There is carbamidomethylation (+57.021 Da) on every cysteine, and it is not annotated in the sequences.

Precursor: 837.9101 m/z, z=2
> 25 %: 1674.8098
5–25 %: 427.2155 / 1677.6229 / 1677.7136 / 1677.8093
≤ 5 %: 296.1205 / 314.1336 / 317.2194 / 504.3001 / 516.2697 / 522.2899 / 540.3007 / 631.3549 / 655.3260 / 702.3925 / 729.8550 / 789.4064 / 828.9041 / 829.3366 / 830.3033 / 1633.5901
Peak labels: 317.2194: y3 +IGK, 631.3549: y5 +QW, 702.3925: y6 +A, 314.1336: b3 +TPD, 427.2155: b4 +I, 540.3007: b5 +L, 655.3260: b6 +D, 729.8550: y13-H2O 2+, 296.1205: b3-H2O, 522.2899: b5-H2O, 828.9041: precursor-H2O 2+, 1674.8098: precursor
Potential peptides:
- TPDILDCASAQWIGK: 0.90
Monoisotopic mass: 1673.8083 Da; Intensity explained: 74%; Cleavages seen: 7 of 14; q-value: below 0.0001; Protein's organism: Akkermansia muciniphila

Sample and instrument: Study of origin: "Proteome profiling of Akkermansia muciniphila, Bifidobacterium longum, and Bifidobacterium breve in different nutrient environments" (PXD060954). The material is from Akkermansia muciniphila ATCC BAA-835. Proteins were subjected to digestion with trypsin. Acquired on timsTOF Pro.